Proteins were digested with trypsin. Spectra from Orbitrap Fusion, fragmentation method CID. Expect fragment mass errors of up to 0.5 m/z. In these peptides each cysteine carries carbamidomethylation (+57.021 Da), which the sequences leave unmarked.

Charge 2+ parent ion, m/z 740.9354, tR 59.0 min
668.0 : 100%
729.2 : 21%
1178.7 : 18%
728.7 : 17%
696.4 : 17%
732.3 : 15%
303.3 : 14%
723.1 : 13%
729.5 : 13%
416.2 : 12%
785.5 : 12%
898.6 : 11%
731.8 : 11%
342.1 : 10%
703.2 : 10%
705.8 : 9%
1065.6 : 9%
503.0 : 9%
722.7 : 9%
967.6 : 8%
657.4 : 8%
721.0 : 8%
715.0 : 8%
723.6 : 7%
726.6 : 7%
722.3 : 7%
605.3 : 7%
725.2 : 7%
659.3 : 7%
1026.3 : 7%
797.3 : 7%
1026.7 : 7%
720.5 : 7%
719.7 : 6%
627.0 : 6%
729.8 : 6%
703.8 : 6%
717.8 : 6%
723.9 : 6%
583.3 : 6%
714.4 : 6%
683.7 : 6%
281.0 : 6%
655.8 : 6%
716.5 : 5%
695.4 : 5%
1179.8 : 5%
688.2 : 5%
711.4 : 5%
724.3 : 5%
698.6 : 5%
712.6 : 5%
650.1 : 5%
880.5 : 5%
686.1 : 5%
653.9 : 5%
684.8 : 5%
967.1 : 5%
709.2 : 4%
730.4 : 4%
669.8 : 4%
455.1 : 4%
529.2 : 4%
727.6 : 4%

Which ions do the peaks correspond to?
303.3 -> y2, 416.2 -> y3, 529.2 -> y4, 657.4 -> y5, 785.5 -> y6, 898.6 -> y7, 1026.7 -> y8, 342.1 -> b3, 583.3 -> b5, 696.4 -> b6, 1065.6 -> b9, 1178.7 -> b10, 668.0 -> b11++, 880.5 -> y7-H2O, 731.8 -> p-H2O++, 1179.8 -> b10 iso1

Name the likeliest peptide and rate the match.
#1 NQVLQLQQILRQ [high]

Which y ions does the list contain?
y2, y3, y4, y5, y6, y7 and y8.

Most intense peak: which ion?
m/z 668.0: b11++, the first 11 residues (NQVLQLQQILR), charge 2+.

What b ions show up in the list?
b3, b5, b6, b9, b10 and b11.

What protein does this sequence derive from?
ESP1 (AXX17_At1g68120, A0A178W8Y4), residues 377 to 388 (not unique: other genes encoding it, 3).